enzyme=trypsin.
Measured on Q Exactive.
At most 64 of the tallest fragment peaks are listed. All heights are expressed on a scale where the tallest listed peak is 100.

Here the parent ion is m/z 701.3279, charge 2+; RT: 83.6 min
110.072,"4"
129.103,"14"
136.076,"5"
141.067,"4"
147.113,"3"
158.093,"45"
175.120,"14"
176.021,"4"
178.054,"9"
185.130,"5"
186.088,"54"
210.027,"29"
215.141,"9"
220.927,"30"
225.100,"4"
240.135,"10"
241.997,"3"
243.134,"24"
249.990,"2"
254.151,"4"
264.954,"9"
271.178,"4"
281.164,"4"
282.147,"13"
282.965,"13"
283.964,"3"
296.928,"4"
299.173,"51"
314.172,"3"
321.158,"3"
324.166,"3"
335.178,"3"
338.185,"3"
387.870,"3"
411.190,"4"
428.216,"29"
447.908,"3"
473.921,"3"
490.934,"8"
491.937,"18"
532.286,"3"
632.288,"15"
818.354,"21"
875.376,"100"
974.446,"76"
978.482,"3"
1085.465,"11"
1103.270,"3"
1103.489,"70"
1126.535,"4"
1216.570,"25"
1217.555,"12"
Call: NALEVGGEYMYR
P(correct): 0.99
Theoretical neutral mass: 1400.6395 Da
Explained intensity: 72%
Bond coverage: 8 of 11
Stretches of unproven order: N1-A2, G7-E8, Y9-M10
What each peak is:
875.376  y7
974.446  y8
1103.489  y9
186.088  b2
299.173  b3
158.093  a2
428.216  b4
1216.570  y10
243.134  int(LE)
818.354  y6
632.288  y4
175.120  y1
282.147  b3-17
215.141  int(LE-28)
185.130  int(AL)
136.076  Y immonium
411.190  b4-17
281.164  b3-18
271.178  a3
338.185  y2
314.172  int(ALE)
321.158  y2-17